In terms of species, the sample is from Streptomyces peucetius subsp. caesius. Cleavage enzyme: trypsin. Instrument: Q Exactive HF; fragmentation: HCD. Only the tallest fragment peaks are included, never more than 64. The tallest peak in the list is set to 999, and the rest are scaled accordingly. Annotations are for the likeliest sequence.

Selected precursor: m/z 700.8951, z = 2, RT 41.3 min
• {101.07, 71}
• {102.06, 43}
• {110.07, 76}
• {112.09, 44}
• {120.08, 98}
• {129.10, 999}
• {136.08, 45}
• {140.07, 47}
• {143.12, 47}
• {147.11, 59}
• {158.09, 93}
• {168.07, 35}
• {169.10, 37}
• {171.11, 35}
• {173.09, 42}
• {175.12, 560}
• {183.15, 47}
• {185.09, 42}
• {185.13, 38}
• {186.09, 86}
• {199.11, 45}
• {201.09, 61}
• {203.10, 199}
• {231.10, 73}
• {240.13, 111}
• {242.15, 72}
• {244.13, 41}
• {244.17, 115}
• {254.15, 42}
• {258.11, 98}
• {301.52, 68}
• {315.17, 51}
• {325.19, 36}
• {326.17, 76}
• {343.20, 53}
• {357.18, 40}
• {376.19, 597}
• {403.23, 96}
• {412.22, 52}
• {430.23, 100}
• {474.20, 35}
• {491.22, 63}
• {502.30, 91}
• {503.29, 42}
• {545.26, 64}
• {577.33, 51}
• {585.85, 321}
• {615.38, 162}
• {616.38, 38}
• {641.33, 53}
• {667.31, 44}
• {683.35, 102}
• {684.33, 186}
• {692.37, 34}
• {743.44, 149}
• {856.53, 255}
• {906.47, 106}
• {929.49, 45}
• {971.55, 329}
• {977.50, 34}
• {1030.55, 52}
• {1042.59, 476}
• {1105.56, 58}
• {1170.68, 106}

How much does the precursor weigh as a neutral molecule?
The m/z less the proton mass (1.00728), all multiplied by 2, is 1399.776 Da.

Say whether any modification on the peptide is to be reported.
No, nothing to report.

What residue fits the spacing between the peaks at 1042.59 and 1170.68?
Here the gap is 128.09, a match for lysine (K) with its residue mass of 128.09.

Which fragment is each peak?
y1 +R at 175.12, y3 +LD at 403.23, y4 +V at 502.30, y5 +L at 615.38, y6 +Q at 743.44, y7 +L at 856.53, y8 +D at 971.55, y9 +A at 1042.59, y10 +K at 1170.68, y10++ at 585.85, b2 +TE at 231.10, b4 +KA at 430.23, b5 +D at 545.26, y1-NH3 at 158.09, y10-NH3++ at 577.33, b4-H2O at 412.22, a2 at 203.10, internal-LQ at 242.15, internal-KAD at 315.17, internal-DLQ at 357.18, immonium Q at 101.07, immonium E at 102.06, immonium R-NH3 at 112.09

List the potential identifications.
TEKADLQLVLDR
Conf.: 99%

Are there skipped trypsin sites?
1; cleavage was missed after K3.